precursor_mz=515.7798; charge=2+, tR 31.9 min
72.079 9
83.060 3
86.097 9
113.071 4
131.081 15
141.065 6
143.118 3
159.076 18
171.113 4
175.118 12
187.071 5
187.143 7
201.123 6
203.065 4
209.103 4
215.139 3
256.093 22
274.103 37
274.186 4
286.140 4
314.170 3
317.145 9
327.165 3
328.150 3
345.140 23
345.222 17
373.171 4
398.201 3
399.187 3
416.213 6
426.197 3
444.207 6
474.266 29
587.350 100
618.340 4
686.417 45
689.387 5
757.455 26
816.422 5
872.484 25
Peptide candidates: {"ASDAVLEAVR": "firm, 99%"}
Mods: none
Elemental formula: C43H75N13O16
Theoretical neutral mass: 1029.5455 Da
Error: -0.4 ppm
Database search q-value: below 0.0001
Protein match: Uncharacterized protein (SMACR_01063, A0A8S8ZGW3)
Species: Sordaria macrospora
Annotated peaks: Imm-V (72.079); Imm-L/I (86.097); a2 (131.081); b2-H2O (141.065); int AV-CO (143.118); b2 (159.076); int AV (171.113); y1 (175.118); int DA (187.071); int SD (203.065); b3-H2O (256.093); b3 (274.103); y2 (274.186); int DAV (286.140); int LEA (314.170); a4 (317.145); b4 (345.140); y3 (345.222); int SDAV (373.171); a5 (416.213); b5-H2O (426.197); b5 (444.207); y4 (474.266); y5 (587.350); y6 (686.417); y7 (757.455); y8 (872.484)

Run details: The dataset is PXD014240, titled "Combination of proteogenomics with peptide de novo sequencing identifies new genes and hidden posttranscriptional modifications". Organism of origin: Sordaria macrospora. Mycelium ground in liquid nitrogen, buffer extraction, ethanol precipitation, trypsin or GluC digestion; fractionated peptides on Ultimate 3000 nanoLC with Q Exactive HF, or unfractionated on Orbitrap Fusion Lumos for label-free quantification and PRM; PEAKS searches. Sample conditions: strain: R19027 (wild type); genotype: wild type; genome: PRJNA391581; material: mycelium; time: 7 days; medium: BMM liquid medium; method: trypsin digestion, pH 8. Protease used: trypsin.